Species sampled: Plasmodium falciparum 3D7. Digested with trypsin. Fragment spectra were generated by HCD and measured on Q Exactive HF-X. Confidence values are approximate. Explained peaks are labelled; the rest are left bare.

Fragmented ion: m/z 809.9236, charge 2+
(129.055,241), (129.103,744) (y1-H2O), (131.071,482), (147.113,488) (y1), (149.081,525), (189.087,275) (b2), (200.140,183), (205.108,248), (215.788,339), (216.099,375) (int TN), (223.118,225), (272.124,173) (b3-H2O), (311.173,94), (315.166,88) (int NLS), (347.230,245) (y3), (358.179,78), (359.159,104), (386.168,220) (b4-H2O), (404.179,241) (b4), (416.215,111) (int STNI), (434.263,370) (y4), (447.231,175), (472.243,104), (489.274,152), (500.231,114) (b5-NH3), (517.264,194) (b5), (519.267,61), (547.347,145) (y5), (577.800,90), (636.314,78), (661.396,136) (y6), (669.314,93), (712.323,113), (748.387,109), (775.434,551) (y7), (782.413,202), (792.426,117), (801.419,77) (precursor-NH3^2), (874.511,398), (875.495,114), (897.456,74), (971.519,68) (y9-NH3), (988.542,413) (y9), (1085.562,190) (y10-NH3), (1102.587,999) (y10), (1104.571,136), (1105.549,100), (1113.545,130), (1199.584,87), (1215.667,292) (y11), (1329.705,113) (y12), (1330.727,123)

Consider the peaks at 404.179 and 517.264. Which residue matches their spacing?
The interval measures 113.085 and matches leucine or isoleucine (L/I), residue mass 113.084.

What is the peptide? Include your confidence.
{"TSTNINNVNNLSSIK": "firm"}

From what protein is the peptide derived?
Methionine aminopeptidase 2 (PF3D7_1434600, Q8ILB8), residues 20 to 34.